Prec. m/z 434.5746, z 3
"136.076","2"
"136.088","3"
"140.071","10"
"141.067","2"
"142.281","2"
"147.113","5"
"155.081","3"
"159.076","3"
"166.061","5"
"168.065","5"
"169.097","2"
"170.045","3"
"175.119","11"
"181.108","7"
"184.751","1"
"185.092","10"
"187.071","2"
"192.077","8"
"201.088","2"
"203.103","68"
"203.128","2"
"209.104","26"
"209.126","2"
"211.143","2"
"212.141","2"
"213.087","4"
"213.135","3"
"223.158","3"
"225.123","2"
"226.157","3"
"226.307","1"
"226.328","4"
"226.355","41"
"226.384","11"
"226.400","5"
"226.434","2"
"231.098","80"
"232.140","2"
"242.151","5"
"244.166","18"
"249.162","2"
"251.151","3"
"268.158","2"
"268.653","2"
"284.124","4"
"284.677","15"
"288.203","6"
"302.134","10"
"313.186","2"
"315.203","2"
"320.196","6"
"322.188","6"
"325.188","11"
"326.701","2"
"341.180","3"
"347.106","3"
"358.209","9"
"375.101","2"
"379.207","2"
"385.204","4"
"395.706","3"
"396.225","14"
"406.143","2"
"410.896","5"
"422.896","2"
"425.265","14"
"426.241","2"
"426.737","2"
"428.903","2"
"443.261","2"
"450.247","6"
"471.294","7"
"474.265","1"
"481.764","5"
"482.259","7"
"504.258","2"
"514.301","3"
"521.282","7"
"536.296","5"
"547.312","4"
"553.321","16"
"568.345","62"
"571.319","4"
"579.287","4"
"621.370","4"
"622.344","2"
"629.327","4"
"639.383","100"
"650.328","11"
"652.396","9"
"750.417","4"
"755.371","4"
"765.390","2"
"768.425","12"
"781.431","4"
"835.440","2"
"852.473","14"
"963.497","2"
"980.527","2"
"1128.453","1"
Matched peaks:
175.119  y1
181.108  a2
209.104  b2
213.135  y3^2
268.653  y4-17^2
288.203  y2
313.186  int LQA
322.188  b3
326.701  y5^2
379.207  int HLQ
410.896  y10^3
425.265  y3
426.737  y7^2
428.903  precursor-17^3
450.247  b4
481.764  y8-18^2
482.259  y8-17^2
504.258  b5-17
521.282  b5
536.296  y4-17
547.312  y9^2
553.321  y4
650.328  b6
652.396  y5
781.431  y6
835.440  y7-17
852.473  y7
963.497  y8-17
980.527  y8
Proposed peptide: AHLQAEVQHLR, probability 99%
Molecular formula: C56H92N20O16; Mass error: +1.5 ppm; Bonds covered: 10 of 10; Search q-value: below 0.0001; Source protein: Signal-induced proliferation-associated 1-like protein 1 (SIPA1L1, O43166); Protein positions: 1763-1773; Species: Homo sapiens; Order taken from the database: none

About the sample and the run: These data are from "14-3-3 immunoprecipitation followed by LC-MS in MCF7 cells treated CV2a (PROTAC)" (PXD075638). The sample comes from Homo sapiens. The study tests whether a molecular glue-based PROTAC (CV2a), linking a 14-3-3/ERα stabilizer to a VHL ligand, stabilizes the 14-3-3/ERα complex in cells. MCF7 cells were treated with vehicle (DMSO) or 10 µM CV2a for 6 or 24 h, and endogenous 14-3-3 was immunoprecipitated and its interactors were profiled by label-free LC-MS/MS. The sample: strain: MCF7; material: cells; extract: pan-14-3-3 immunoprecipitation. The peptides come from proteins digested with trypsin. Fragmentation: HCD; instrument: Orbitrap Exploris 480.